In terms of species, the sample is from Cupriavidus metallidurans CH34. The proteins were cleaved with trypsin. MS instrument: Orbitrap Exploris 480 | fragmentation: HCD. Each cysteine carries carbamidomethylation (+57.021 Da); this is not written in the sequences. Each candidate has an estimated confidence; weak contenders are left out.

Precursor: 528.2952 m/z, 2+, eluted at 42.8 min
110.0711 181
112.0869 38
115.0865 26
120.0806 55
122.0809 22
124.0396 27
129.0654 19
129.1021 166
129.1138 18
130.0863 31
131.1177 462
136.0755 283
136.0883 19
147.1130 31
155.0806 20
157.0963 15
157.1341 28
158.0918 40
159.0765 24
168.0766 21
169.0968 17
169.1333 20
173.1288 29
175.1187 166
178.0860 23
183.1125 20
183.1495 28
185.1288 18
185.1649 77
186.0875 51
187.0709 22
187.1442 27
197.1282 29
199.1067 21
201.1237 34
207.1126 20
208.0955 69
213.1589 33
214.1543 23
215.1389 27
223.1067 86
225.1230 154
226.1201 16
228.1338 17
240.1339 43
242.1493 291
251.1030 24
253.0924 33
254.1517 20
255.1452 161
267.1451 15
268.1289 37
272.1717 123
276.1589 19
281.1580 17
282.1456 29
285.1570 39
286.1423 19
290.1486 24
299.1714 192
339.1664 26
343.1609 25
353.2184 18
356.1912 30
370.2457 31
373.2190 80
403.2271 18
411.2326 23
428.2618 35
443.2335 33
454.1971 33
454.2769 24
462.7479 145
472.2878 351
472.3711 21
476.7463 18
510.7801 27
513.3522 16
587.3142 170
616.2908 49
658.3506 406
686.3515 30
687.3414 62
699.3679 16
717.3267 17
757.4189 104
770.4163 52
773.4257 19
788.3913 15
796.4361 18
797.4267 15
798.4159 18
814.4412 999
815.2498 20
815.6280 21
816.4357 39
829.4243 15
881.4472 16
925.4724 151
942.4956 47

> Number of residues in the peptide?
The peptide is 10 residues long.

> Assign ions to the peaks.
112.09 is imm. R-NH3, 129.10 is int GV-CO, 129.11 is imm. R, 157.10 is int GV, 158.09 is y1-NH3+, 159.08 is int AD-CO, 173.13 is int VT-CO, 175.12 is y1+, 183.11 is int VT-H2O, 186.09 is int QG, 187.07 is int AD, 199.11 is int TP, 201.12 is int VT, 214.15 is a2+, 225.12 is b2-NH3+, 228.13 is int GVA, 242.15 is b2+, 255.15 is y2-NH3+, 272.17 is y2+, 281.16 is b3-H2O+, 282.15 is b3-NH3+, 285.16 is y5-H2O++, 299.17 is b3+, 343.16 is int GVAD, 356.19 is y3-NH3+, 373.22 is y3+, 454.28 is y4-H2O+, 462.75 is y9-H2O++, 472.29 is y4+, 587.31 is y5+, 658.35 is y6+, 757.42 is y7+, 796.44 is y8-H2O+, 814.44 is y8+, 925.47 is y9-NH3+, 942.50 is y9+

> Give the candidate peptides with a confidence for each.
LQGVADVTPR - very high

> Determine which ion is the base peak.
The m/z 814.4412 peak is y8+, meaning the last 8 residues (GVADVTPR), charge 1+.

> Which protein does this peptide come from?
Molybdopterin molybdenumtransferase (moeA, Q1LLY3), residues 327 to 336.

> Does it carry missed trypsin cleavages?
Zero missed sites.